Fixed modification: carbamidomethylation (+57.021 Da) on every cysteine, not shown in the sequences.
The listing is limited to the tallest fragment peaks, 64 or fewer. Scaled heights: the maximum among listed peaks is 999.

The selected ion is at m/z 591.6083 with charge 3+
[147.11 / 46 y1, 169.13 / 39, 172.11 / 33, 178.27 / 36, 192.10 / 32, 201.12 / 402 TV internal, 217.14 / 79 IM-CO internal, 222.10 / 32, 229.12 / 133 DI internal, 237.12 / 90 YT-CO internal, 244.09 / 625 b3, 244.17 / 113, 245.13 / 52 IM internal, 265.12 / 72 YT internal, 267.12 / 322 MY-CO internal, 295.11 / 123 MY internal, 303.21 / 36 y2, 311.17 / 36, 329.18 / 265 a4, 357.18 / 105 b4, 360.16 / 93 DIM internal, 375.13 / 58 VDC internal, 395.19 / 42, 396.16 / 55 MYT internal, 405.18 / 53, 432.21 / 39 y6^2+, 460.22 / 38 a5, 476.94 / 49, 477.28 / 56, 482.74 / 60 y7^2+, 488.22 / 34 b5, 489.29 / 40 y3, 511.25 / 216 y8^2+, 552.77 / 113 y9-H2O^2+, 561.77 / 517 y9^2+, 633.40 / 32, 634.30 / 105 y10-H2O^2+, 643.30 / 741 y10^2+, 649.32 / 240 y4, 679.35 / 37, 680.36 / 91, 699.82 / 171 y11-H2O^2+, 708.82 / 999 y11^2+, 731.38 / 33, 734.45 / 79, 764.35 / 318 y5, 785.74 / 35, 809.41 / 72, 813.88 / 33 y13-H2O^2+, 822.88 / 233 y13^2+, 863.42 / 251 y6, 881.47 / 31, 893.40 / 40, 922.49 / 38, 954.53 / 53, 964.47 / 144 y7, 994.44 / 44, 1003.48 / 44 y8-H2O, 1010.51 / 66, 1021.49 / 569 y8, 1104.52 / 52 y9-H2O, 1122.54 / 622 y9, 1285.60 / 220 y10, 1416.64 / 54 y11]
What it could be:
- GADIMYTGTVDCWRK: secure
Chemical formula: C76H117N21O24S2
Precursor mass error: +0.5 ppm
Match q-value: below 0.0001
Order not fixed by the main ion series: G1-A2

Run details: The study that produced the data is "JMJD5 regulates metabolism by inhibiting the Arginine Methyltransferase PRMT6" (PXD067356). Organisms in this study: Homo sapiens and Mus musculus. Conditions of this sample: genotype: JMJD5 catalytically dead mutant. The peptides result from digestion with trypsin. The instrument in this experiment was Orbitrap Fusion Lumos; ions were fragmented by HCD.